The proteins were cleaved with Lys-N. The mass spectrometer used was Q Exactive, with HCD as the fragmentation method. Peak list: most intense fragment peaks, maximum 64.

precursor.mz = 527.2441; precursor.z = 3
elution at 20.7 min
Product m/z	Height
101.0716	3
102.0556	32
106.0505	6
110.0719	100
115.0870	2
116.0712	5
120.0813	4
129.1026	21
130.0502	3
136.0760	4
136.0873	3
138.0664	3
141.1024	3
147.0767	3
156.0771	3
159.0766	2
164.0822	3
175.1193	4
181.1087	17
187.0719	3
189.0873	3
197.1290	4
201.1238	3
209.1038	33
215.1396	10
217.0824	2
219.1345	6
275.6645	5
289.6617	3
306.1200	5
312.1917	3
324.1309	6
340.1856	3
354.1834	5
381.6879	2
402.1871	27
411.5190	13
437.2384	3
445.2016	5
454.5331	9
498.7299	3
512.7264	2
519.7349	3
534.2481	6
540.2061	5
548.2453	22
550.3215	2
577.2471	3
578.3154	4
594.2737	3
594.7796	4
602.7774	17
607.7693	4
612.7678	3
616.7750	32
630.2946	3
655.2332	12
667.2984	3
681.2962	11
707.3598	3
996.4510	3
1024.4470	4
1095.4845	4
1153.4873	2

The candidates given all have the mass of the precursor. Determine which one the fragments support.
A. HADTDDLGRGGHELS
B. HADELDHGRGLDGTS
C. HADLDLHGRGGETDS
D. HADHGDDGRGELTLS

Answer: A (HADTDDLGRGGHELS).

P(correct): 0.99
Interpreted peaks: 102.0556 = imm. E, 106.0505 = y1, 110.0719 = imm. H, 159.0766 = int(AD-CO), 181.1087 = a2, 187.0719 = int(AD), 189.0873 = int(DT-CO), 201.1238 = y2-H2O, 209.1038 = b2, 217.0824 = int(DT), 219.1345 = y2, 306.1200 = b3-H2O, 324.1309 = b3, 519.7349 = b10^2, 540.2061 = b5, 548.2453 = b11^2, 607.7693 = b12-H2O^2, 616.7750 = b12^2, 655.2332 = b6, 681.2962 = b13^2, 1095.4845 = b11